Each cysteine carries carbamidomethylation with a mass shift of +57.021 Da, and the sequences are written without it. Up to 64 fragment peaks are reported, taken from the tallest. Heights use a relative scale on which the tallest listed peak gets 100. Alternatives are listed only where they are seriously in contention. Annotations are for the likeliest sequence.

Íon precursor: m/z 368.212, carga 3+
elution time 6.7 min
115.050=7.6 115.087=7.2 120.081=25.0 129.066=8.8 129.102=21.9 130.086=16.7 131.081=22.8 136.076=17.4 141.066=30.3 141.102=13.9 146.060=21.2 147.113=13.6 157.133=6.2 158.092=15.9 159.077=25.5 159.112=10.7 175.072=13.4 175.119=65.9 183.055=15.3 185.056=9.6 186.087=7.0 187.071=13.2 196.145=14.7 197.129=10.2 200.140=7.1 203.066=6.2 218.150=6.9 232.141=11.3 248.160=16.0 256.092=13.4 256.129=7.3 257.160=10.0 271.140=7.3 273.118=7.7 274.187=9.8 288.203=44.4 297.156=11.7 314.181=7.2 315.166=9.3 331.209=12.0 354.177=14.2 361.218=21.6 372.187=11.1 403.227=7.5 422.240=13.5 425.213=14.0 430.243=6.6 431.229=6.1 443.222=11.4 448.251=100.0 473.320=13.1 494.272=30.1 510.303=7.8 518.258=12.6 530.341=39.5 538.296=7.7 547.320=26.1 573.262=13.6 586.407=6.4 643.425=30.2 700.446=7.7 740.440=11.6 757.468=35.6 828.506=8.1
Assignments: 175.12 is y1, 274.19 is y2, 361.22 is y3, 448.25 is y4, 547.32 is y5, 372.19 is b2, 443.22 is b3, 158.09 is y1-NH3, 257.16 is y2-NH3, 430.24 is y4-H2O, 354.18 is b2-H2O, 425.21 is b3-H2O, 538.30 is b4-H2O
Ranking: {"EK(gg)ALVSSVR": "secure"}
Modified residues: a diglycine remnant of ubiquitin on K2; Chemical formula: C46H83N15O16; Calculated monoisotopic mass: 1101.6142 Da; Explained intensity: 30%; Bonds covered: 7 of 8; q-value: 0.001; From protein: Albumin (Alb, P07724); Residues: 211-219; Taxon: Mus musculus; Neutral mass: 1101.614 Da; Order taken from the database: E1-K2

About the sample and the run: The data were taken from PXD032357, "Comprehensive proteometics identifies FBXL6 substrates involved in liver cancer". Derived from Mus musculus. Sample details: material: liver tissue; health: hepatocellular carcinoma. The protein sample was treated with trypsin for digestion. The measurements used Orbitrap Fusion as the mass spectrometer and HCD for fragmentation.